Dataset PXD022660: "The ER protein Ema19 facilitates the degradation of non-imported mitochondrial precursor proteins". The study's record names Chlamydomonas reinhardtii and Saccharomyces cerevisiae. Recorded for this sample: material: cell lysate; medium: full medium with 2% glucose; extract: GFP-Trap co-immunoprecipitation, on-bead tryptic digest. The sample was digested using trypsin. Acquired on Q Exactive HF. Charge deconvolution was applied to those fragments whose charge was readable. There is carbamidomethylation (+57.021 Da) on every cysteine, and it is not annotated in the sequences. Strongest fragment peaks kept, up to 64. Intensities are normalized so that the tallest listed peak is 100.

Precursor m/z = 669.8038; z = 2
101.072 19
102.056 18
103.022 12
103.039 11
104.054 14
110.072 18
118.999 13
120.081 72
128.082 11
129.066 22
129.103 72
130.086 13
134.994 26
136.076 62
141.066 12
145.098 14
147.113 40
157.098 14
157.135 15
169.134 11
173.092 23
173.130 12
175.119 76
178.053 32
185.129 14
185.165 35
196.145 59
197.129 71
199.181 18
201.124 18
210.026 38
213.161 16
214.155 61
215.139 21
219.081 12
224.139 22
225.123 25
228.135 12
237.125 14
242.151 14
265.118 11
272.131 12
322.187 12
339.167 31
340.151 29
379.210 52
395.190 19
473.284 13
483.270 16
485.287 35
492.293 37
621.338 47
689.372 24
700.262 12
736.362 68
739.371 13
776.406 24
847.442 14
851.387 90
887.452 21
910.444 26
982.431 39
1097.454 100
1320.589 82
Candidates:
1) QLDMDDEIGFR (99%)
Modifications: none | Formula: C56H87N15O21S | Precursor error: +0.7 ppm | Bond coverage: 9 of 10 | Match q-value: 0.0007 | Cleavage: one end was not made by the enzyme
Labelled peaks: 175.12 (y_1+); 322.19 (y_2+); 379.21 (y_3+); 492.29 (y_4+); 621.34 (y_5+); 736.36 (y_6+); 851.39 (y_7+); 982.43 (y_8+); 1097.45 (y_9+); 242.15 (b_2+); 224.14 (b_2-H2O+); 225.12 (b_2-NH3+); 339.17 (b_3-H2O+); 340.15 (b_3-NH3+); 700.26 (b_6-H2O+); 101.07 (a_1+); 214.16 (a_2+); 102.06 (immonium E); 104.05 (immonium M); 120.08 (immonium F)